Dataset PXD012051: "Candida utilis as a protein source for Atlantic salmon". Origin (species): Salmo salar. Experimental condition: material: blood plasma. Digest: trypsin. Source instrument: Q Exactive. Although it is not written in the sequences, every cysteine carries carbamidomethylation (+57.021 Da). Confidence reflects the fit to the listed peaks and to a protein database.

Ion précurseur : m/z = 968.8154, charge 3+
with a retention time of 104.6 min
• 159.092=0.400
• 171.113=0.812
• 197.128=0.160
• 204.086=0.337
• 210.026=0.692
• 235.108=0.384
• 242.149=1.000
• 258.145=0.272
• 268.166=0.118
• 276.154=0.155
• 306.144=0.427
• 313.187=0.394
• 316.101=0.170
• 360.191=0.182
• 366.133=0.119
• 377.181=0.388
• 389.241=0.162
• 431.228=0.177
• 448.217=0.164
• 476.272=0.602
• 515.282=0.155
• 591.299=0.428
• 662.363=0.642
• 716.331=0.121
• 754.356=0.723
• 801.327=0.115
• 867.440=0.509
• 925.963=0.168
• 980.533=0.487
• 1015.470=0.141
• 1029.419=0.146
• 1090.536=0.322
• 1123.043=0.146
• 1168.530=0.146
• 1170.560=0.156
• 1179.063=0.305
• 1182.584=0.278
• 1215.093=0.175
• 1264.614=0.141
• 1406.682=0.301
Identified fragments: 276.154 y2, 389.241 y3, 476.272 y4, 591.299 y5, 754.356 y6, 867.440 y7, 980.533 y8, 1015.470 y17(2+), 1179.063 y20(2+), 171.113 b2, 242.149 b3, 313.187 b4, 258.145 y2-H2O, 1170.560 y20-NH3(2+), 235.108 internal AY, 306.144 internal AAY, 377.181 internal AAYA
ID: AVAAYALTLDDRDSM[Oxidation]QSVILYDSLEK selected as M+1 (0.80); something unlisted (0.20)
Neutral mass: 2903.424 Da (M+1 peak)